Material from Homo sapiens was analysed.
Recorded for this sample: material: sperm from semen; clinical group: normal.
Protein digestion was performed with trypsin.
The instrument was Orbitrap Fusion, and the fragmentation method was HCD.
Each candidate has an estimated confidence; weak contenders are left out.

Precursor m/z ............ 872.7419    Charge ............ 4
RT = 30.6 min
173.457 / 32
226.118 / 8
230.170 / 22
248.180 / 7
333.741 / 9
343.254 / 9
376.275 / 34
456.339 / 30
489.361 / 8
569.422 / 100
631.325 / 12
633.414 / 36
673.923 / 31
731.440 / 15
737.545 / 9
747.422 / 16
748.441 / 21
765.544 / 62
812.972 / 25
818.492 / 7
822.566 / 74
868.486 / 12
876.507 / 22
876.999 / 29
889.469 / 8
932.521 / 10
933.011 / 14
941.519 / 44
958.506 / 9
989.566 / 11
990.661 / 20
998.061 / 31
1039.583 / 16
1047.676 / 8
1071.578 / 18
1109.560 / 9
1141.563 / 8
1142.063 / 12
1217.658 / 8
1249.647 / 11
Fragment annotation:
y1 376.275
y2 489.361
y4 633.414
y5 748.441
y6 876.507
y8^2 673.923
y9^2 731.440
y10^2 812.972
y11^2 876.999
y12^2 941.519
y13^2 998.061
y14^2 1071.578
y18^2 1249.647
y20^3 889.469
b1 343.254
b2 456.339
b3 569.422
b5 765.544
b6 822.566
b8 990.661
b9 1047.676
y12-H2O^2 932.521
y12-NH3^2 933.011
y14-CH4SO^2 1039.583
y18-CH4SO^2 1217.658
a5 737.545
p-NH3^4 868.486
GPA internal 226.118
cleaved tag 230.170
Sequences that fit:
#1 [TMT6plex]-LILPVGPAGGNQM[Oxidation]LEQYDK[TMT6plex]LQDGSIK[TMT6plex] (very strong)
Backbone bonds with an ion: 19 of 25; Protein: Protein-L-isoaspartate(D-aspartate) O-methyltransferase (PCMT1, P22061); Residues: 179-204; Taxon: Homo sapiens